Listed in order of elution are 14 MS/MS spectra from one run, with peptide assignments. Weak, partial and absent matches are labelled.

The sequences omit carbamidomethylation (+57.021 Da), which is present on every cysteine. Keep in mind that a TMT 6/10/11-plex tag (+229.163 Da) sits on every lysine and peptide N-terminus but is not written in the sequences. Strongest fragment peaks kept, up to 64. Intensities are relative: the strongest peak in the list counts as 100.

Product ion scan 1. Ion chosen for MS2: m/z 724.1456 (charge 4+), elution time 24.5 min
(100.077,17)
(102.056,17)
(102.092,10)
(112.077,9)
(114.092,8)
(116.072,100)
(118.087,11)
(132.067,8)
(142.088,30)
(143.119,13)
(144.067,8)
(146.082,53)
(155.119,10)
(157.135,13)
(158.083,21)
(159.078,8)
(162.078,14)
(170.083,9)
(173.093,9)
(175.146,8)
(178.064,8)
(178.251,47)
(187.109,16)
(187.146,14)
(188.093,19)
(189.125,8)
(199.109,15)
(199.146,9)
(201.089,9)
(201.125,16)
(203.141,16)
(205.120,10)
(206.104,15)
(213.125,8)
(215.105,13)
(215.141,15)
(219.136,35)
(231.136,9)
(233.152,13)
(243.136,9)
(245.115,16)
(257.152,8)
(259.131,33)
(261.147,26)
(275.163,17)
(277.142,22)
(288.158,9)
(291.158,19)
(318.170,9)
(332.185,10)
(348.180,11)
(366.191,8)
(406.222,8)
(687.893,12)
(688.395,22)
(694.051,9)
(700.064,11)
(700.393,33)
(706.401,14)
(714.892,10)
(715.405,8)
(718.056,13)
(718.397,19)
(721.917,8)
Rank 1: no peptide assigned

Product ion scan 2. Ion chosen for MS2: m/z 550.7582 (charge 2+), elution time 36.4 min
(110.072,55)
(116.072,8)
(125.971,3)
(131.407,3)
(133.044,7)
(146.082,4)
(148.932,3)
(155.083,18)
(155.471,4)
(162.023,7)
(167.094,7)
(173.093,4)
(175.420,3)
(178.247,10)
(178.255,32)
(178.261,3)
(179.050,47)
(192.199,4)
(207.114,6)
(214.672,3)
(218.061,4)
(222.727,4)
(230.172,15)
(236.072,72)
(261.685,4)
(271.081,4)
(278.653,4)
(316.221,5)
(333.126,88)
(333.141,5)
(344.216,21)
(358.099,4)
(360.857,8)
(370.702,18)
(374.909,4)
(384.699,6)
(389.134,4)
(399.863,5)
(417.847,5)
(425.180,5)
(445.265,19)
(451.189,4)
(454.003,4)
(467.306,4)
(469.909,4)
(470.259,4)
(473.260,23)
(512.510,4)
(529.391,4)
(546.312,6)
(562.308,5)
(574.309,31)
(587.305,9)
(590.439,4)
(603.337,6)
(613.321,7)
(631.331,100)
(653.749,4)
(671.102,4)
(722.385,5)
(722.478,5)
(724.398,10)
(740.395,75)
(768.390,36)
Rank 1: NETGHPGC
Assignment confidence: highly likely, 95%
Theoretical neutral mass: 1099.4919 Da
Precursor error: +9.0 ppm
Organism: Desulfitobacterium hafniense
Fragment assignments: 631.331 is b4; 333.126 is y3; 740.395 is a5; 236.072 is y2; 110.072 is Imm-H; 179.050 is y1; 768.390 is b5; 574.309 is b3; 473.260 is b2; 344.216 is b1; 445.265 is a2; 155.083 is internal-PG; 230.172 is cleaved tag; 613.321 is b4-18; 133.044 is Imm-C(cam); 603.337 is a4; 384.699 is b5^2+; 546.312 is a3; 316.221 is a1; 425.180 is internal-ETGH; 218.061 is y2-18

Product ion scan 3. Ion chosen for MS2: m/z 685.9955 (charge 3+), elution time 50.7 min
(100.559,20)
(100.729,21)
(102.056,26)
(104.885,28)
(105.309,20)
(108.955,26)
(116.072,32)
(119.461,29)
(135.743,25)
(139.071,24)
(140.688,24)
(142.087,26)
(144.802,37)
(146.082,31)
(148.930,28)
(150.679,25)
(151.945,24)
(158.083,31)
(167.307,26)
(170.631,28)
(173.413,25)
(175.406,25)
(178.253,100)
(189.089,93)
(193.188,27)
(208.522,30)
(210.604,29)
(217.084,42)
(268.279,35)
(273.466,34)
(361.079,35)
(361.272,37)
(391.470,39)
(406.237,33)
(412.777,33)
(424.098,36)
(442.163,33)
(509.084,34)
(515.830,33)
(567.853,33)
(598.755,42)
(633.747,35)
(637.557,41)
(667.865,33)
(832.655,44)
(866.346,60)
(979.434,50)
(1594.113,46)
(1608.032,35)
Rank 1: no reliable match

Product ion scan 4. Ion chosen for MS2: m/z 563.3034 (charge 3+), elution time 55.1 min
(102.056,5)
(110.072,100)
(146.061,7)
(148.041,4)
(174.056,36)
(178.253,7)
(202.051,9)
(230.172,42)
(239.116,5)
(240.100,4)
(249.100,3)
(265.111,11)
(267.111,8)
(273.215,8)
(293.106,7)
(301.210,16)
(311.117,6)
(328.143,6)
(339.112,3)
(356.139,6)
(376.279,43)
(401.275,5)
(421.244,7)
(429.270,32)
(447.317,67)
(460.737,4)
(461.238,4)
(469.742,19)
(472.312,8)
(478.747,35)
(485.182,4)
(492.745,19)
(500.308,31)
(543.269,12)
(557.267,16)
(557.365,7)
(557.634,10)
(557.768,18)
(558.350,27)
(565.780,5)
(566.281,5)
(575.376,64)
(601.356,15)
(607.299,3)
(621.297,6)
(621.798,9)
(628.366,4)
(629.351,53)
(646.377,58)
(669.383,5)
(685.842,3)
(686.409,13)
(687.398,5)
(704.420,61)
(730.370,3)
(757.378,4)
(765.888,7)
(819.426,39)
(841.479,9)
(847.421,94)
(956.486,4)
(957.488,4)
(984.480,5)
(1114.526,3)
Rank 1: not identified

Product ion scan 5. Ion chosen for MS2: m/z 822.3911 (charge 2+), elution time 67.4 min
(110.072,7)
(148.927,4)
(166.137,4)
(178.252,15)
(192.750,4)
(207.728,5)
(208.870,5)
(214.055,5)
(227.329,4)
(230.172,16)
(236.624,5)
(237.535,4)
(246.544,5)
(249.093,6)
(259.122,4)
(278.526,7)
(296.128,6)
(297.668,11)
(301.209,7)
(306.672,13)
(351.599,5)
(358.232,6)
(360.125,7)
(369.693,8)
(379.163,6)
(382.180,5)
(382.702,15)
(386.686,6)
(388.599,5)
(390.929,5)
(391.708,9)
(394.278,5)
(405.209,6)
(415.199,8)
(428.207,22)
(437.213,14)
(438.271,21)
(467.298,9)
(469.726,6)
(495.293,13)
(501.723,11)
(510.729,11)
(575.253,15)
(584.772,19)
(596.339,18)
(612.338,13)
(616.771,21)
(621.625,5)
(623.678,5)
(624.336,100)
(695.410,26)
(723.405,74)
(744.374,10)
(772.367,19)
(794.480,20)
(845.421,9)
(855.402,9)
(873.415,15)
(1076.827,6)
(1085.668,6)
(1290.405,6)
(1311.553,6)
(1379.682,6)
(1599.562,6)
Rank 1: none found

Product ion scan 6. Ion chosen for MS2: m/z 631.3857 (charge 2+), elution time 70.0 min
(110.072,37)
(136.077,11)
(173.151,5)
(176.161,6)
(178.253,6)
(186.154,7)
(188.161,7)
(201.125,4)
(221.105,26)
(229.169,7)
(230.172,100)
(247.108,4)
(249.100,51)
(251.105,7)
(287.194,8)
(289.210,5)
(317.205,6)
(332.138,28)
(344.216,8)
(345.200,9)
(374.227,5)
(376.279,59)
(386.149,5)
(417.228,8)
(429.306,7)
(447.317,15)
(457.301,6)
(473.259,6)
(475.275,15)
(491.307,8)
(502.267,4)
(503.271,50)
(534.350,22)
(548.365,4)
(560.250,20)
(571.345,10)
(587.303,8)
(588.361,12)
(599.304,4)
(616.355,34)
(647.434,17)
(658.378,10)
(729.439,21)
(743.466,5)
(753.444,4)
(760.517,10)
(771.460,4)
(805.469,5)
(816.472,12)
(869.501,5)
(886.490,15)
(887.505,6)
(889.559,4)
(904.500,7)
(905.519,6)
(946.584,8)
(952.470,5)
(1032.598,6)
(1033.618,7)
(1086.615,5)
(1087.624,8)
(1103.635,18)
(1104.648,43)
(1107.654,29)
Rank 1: GGLNSIDK
Assignment confidence: highly likely, 90%
Theoretical neutral mass: 1260.7443 Da
Precursor error: +9.9 ppm
Organism: Desulfitobacterium hafniense
Fragment assignments: 230.172 is cleaved tag; 376.279 is y1; 886.490 is b7; 658.378 is b5; 571.345 is b4; 491.307 is y2; 344.216 is b2; 287.194 is b1; 429.306 is a3; 457.301 is b3; 805.469 is y5; 743.466 is a6; 771.460 is b6

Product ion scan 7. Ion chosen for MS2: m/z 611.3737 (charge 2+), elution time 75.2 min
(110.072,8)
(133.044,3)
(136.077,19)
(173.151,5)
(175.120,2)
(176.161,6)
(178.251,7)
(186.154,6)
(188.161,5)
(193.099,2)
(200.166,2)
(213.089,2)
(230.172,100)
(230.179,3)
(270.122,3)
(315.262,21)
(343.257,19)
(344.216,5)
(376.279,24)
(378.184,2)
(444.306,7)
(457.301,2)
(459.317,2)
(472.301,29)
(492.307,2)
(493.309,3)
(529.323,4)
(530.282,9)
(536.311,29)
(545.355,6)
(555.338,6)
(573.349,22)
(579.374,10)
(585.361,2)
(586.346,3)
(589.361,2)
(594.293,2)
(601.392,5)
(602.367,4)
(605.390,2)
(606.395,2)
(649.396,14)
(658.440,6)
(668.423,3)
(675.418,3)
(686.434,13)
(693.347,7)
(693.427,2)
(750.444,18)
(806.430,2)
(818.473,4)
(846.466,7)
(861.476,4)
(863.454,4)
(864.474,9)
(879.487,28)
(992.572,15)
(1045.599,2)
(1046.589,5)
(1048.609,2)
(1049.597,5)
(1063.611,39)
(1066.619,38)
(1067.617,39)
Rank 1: none found

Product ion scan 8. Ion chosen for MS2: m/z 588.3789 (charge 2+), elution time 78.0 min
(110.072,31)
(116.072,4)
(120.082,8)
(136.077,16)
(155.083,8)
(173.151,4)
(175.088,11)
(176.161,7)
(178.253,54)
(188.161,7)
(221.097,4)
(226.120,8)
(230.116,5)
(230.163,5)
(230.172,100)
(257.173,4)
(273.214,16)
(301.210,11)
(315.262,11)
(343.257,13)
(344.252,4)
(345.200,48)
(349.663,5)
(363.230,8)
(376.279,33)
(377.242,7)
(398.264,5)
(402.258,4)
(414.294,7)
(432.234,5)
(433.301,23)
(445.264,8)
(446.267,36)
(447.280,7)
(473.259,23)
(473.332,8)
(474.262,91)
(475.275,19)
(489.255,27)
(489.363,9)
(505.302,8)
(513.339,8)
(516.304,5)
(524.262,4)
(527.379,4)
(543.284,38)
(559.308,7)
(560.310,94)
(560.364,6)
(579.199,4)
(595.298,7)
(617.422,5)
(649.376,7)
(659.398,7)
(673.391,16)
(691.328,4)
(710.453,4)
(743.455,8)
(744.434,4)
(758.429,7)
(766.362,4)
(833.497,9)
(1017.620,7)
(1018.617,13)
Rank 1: AIIESGK
Assignment confidence: less likely, 35%
Other contenders: other (more likely than not, 65%)
Fragment assignments: 230.172 is cleaved tag; 376.279 is y1; 433.301 is y2; 273.214 is a1; 301.210 is b1; 743.455 is b5; 649.376 is y4; 414.294 is b2; 527.379 is b3

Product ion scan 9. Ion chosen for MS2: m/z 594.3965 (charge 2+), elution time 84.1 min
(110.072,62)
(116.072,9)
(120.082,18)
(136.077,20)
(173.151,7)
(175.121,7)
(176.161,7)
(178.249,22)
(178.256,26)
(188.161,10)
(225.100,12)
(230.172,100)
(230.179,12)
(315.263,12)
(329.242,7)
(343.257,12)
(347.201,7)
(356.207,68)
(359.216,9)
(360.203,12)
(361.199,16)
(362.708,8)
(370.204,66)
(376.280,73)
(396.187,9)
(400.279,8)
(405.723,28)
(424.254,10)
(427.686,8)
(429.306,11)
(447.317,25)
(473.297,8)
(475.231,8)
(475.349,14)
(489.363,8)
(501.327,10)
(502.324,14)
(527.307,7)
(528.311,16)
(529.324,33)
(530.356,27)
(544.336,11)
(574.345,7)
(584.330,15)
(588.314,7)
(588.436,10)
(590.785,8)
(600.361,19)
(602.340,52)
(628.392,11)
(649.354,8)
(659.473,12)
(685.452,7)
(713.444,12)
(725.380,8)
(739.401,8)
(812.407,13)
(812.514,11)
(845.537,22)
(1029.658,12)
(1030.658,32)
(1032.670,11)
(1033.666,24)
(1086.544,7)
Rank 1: IGEALVK
Assignment confidence: more likely than not, 80%
Other contenders: LGEAIVK (less likely, 10%)
Leucine and isoleucine cannot be told apart here.
Fragment assignments, assuming the first: 230.172 is cleaved tag; 376.280 is y1; 529.324 is b3; 845.537 is y6; 600.361 is b4; 475.349 is y2; 713.444 is b5; 315.263 is a1; 343.257 is b1; 659.473 is y4; 812.514 is b6; 501.327 is a3; 588.436 is y3; 400.279 is b2; 685.452 is a5

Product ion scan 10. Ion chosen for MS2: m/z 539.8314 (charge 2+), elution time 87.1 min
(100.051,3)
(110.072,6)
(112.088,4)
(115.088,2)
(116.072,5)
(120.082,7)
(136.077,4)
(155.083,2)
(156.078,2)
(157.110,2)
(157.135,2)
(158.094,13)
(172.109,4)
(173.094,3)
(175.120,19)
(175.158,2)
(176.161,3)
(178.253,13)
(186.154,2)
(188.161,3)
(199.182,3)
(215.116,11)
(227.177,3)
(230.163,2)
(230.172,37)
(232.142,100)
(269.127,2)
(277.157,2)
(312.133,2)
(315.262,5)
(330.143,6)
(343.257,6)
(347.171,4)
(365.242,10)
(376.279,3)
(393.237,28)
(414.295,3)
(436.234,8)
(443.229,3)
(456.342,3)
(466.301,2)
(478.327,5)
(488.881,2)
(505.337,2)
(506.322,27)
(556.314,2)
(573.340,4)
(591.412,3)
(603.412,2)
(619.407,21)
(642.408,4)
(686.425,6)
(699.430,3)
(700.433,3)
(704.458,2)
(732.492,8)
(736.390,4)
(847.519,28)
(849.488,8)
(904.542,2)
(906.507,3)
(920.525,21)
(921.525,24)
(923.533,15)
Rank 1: LIFTAER
Assignment confidence: about even, 45%
Other contenders: other (about even, 55%)
Fragment assignments: 230.172 is cleaved tag; 175.120 is y1; 158.094 is y1-17; 120.082 is Imm-F; 343.257 is b1; 315.262 is a1; 112.088 is Imm-R-17; 456.342 is b2; 904.542 is b6; 603.412 is b3; 704.458 is b4; 157.110 is y1-18

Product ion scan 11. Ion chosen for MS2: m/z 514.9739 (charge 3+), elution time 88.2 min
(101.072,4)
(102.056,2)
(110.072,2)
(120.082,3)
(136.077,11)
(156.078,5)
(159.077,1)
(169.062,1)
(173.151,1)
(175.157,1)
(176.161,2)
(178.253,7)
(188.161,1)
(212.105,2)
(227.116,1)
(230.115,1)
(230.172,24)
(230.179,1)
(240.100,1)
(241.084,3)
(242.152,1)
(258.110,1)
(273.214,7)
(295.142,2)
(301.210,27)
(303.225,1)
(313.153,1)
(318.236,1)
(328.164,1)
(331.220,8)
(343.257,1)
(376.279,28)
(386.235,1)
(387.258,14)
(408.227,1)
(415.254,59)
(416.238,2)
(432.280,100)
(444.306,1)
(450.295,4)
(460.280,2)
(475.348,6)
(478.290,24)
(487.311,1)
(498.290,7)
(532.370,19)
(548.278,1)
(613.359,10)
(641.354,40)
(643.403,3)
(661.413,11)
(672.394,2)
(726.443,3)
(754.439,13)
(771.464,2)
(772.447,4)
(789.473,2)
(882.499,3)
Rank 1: QMGRTAHGVK
Assignment confidence: less likely, 35%
Other contenders: other (more likely than not, 65%)
Fragment assignments: 376.279 is y1; 230.172 is cleaved tag; 532.370 is y3; 475.348 is y2; 101.072 is Imm-Q; 110.072 is Imm-H

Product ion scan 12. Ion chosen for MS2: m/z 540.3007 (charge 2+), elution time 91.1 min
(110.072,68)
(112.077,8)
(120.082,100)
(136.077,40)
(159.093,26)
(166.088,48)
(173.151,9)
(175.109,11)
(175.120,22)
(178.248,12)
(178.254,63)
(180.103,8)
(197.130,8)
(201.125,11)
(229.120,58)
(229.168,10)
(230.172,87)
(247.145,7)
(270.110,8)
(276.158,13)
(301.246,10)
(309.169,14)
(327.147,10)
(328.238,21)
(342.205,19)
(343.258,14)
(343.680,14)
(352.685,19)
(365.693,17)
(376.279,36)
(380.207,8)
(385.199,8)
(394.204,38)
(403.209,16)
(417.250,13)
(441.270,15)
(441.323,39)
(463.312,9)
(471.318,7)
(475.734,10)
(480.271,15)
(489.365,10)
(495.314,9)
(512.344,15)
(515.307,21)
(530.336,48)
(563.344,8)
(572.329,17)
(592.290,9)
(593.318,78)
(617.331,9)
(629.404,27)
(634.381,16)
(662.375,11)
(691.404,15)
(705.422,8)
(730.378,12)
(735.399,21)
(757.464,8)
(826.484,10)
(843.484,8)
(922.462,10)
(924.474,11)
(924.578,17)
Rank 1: DGLGFWR
Assignment confidence: about even, 40%
Other contenders: other (about even, 60%)
Fragment assignments: 120.082 is Imm-F; 230.172 is cleaved tag; 159.093 is Imm-W; 175.120 is y1; 735.399 is y6; 515.307 is b3; 572.329 is b4

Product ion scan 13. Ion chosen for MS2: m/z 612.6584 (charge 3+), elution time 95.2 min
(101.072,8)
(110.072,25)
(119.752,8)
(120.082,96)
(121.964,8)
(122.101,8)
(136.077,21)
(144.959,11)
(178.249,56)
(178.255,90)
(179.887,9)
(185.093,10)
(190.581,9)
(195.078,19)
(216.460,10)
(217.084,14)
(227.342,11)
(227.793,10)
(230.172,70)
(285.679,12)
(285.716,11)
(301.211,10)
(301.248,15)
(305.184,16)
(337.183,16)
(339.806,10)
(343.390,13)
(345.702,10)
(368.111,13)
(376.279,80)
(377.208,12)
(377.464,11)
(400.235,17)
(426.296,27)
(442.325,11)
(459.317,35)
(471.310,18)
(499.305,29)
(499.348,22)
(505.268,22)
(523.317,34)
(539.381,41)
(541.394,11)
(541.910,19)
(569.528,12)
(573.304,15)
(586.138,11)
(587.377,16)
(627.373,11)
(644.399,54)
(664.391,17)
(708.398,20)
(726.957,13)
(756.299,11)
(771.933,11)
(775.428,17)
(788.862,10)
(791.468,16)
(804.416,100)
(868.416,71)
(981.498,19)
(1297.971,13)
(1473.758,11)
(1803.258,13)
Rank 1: M[+15.9949]QFTDIFGQM[+15.9949]K
Assignment confidence: highly likely, 85%
Other contenders: other (less likely, 15%)
Theoretical neutral mass: 1834.9363 Da
Precursor error: +9.3 ppm
Organism: Desulfitobacterium hafniense
Fragment assignments: 804.416 is b5-64; 120.082 is Imm-F; 376.279 is y1; 868.416 is b5; 230.172 is cleaved tag; 644.399 is y4-64; 459.317 is y2-64; 523.317 is y2; 505.268 is b2; 708.398 is y4; 981.498 is b6; 587.377 is y3-64; 791.468 is y5-64; 377.208 is b1; 101.072 is Imm-Q

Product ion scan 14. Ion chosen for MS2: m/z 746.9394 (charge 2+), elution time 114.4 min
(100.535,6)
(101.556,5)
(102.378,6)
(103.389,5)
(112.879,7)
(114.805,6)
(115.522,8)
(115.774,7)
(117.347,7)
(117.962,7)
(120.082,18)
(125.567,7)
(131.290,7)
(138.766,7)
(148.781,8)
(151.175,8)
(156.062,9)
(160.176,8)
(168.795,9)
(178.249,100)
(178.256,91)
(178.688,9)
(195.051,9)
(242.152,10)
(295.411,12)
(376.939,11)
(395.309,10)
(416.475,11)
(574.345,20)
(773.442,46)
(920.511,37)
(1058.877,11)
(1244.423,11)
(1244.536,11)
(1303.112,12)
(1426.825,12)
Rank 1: no peptide assigned

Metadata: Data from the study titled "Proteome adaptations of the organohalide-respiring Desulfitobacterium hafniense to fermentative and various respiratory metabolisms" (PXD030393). Organism(s): Desulfitobacterium hafniense DCB-2. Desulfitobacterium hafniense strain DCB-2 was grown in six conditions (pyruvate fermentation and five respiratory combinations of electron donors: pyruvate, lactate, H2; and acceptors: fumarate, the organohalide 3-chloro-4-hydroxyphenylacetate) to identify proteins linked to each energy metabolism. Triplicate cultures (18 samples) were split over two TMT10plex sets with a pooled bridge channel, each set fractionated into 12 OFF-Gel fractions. Cleavage enzyme: trypsin. Instrument = Orbitrap Fusion Lumos; fragmentation = HCD.